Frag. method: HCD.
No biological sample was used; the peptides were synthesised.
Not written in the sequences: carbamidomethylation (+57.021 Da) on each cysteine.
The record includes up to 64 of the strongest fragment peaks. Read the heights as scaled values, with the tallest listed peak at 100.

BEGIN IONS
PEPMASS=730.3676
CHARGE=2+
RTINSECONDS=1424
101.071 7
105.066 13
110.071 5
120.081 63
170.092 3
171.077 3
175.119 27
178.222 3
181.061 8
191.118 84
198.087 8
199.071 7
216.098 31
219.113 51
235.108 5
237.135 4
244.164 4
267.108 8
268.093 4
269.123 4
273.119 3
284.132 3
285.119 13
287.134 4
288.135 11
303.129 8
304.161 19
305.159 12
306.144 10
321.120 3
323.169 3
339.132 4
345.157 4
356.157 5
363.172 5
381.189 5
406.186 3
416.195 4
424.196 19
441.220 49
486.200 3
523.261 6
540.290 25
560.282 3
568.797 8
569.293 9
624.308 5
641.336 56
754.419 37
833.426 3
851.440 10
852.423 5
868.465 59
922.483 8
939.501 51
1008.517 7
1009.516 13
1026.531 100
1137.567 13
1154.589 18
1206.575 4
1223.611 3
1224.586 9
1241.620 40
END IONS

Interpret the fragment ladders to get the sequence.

For precursor m/z 730.3676 and charge 2+: neutral mass 1458.721 Da.

Reading the y ions from the C-terminus, with water plus a proton (19.018) as the start:
y1 175.119: +156.101 = R
y2 304.161: +129.042 = E
y3 441.220: +137.059 = H
y4 540.290: +99.070 = V
y5 641.336: +101.046 = T
y6 754.419: +113.083 = L/I
y7 868.465: +114.046 = N
y8 939.501: +71.036 = A
y9 1026.531: +87.030 = S
y10 1154.589: +128.058 = Q
y11 1241.620: +87.031 = S
Step from the final y ion to the whole peptide (MH+): 218.11 = perhaps A + F (order unknown)

b series, N-terminal residue first, counted from a proton (1.007):
b2 219.113: +218.106 = perhaps A + F (order unknown)
b3 306.144: +87.031 = S

From these steps alone: <218.106>SQSANLTVHER. L stands for leucine or isoleucine, which have the same mass.

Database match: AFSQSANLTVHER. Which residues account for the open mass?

218.106 = AF (calculated 218.106)
Its calculated mass is 1458.722 Da, and the precursor gives 1458.721.

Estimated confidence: 99%
Annotation:
* 101.071 = Q immonium
* 110.071 = H immonium
* 120.081 = F immonium
* 175.119 = y1+
* 191.118 = a2+
* 198.087 = int. SQ-H2O
* 216.098 = int. SQ
* 219.113 = b2+
* 235.108 = int. FS
* 237.135 = int. VH
* 267.108 = int. HE
* 273.119 = int. SAN
* 285.119 = int. SQS-H2O
* 287.134 = y2-NH3+
* 288.135 = b3-H2O+
* 303.129 = int. SQS
* 304.161 = y2+
* 306.144 = b3+
* 416.195 = b4-H2O+
* 424.196 = y3-NH3+
* 441.220 = y3+
* 523.261 = y4-NH3+
* 540.290 = y4+
* 568.797 = y10-H2O++
* 569.293 = y10-H2O++ M+1
* 624.308 = y5-NH3+
* 641.336 = y5+
* 754.419 = y6+
* 851.440 = y7-NH3+
* 868.465 = y7+
* 939.501 = y8+
* 1008.517 = y9-H2O+
* 1026.531 = y9+
* 1137.567 = y10-NH3+
* 1154.589 = y10+
* 1223.611 = y11-H2O+
* 1224.586 = y11-NH3+
* 1241.620 = y11+